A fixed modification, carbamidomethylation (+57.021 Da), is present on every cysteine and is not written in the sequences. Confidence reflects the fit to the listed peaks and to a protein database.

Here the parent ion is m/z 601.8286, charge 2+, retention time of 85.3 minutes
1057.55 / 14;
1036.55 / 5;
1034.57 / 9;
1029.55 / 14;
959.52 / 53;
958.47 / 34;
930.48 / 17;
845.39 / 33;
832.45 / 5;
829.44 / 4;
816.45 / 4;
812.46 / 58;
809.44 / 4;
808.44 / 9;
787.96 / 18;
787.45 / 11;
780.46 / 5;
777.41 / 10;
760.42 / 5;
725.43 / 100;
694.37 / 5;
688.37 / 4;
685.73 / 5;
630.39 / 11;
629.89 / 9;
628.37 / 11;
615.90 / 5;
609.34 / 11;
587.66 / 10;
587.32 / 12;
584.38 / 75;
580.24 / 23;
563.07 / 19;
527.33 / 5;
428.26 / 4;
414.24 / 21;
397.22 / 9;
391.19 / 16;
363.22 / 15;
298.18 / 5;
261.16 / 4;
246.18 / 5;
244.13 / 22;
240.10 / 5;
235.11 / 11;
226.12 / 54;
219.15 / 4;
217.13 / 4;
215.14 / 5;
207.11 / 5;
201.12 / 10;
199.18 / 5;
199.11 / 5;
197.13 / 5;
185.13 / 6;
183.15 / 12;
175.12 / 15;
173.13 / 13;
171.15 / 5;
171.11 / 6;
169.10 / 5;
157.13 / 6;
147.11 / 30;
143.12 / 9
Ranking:
1. (carb)-TVFSPTLPAAR [0.99]
Bonds covered: 7 of 10; Protein's organism: Homo sapiens; Neutral mass: 1201.643 Da
Fragment assignments: 169.10 [int. PA]; 171.11 [int. PT-CO]; 175.12 [y1]; 197.13 [int. TL-H2O]; 199.11 [int. PT]; 207.11 [int. FS-CO]; 215.14 [int. TL]; 226.12 [b2-H2O]; 235.11 [int. FS]; 244.13 [b2]; 363.22 [y7++]; 391.19 [b3]; 397.22 [y4-NH3]; 414.24 [y4]; 527.33 [y5]; 628.37 [y6]; 725.43 [y7]; 812.46 [y8]; 959.52 [y9]

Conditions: Organism: Homo sapiens. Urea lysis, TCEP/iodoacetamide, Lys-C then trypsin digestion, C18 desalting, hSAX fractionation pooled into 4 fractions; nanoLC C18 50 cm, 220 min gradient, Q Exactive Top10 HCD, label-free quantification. Conditions of this sample: strain: NB4; material: cells; medium: RPMI-1640; method: label-free nanoLC-MS/MS, Q Exactive, Top10 HCD. Protease used: trypsin. Precursors were fragmented using HCD.